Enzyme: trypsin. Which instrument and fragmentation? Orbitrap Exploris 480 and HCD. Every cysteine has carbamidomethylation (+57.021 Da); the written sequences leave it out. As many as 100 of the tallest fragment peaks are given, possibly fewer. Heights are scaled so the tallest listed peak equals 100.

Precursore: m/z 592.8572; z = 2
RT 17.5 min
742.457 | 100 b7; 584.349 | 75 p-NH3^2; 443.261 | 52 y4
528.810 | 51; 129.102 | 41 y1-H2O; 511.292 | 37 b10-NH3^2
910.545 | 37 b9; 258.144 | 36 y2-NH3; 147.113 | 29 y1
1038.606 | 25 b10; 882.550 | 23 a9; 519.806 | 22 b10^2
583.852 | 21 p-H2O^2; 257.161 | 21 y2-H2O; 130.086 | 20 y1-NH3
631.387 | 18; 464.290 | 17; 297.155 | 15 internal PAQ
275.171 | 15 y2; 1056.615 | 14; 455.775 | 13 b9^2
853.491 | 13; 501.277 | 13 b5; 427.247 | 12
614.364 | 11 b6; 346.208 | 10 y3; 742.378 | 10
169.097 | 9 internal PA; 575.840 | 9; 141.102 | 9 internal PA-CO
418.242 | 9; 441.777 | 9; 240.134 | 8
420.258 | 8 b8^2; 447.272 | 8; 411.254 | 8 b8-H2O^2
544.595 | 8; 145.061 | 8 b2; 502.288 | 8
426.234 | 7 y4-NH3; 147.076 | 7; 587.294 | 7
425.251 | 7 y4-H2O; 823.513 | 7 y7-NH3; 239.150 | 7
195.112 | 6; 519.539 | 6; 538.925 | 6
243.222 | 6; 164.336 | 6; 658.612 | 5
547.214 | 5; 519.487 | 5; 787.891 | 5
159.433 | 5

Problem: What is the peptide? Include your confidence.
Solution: SGTVRLKPAQK
Posterior probability: 99%

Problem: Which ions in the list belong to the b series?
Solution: b2, b5, b6, b7, b8, b9 and b10.